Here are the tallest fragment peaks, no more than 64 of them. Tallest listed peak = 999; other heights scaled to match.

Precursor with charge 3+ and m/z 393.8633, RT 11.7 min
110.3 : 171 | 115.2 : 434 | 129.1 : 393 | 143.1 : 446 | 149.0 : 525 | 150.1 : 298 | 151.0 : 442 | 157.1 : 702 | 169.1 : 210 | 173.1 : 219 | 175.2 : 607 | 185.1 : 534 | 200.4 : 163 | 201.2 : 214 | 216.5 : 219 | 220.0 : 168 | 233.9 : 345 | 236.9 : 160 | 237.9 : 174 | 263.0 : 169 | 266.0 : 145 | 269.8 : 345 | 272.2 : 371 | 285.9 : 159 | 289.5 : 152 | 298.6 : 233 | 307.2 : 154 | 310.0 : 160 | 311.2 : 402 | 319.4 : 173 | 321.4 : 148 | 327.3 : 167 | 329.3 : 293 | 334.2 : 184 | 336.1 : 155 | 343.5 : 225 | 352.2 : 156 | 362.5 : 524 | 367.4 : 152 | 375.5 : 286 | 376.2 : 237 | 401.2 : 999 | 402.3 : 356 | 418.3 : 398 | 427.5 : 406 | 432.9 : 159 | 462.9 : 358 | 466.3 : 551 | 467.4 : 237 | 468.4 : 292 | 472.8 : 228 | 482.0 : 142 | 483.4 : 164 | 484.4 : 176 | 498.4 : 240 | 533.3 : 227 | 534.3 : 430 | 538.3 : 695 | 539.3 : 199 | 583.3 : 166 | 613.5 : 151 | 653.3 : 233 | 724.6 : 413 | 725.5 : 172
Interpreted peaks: 175.2 y_1, 401.2 y_3, 538.3 y_4, 269.8 y_4++, 653.3 y_5, 427.5 y_7++, 462.9 y_8++, 498.4 y_9++, 185.1 b_2, 157.1 a_2 or y_1-H2O, 327.3 y_5++ or b_4, 402.3 y_3 M+1, 539.3 y_4 M+1
Best candidate: LAAAEADHPER - 0.99
PTMs: none; Elemental formula: C49H78N16O18; Calculated monoisotopic mass: 1178.5680 Da; Precursor mass error: +0.1 ppm; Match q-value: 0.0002; Order not fixed by the main ion series: L1-A2, E5-A6, P9-E10

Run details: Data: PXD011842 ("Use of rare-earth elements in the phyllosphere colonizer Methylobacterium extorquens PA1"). The sample under study is from Methylorubrum extorquens PA1. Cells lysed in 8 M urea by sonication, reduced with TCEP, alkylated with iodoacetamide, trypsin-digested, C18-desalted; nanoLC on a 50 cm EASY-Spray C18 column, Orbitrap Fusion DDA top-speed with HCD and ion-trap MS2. Recorded for this sample: strain: PA1; material: bacterial cells. Digestion: trypsin. How were the spectra acquired? On Orbitrap Fusion, using HCD. Low-resolution MS/MS; allow 0.5 m/z on fragment masses.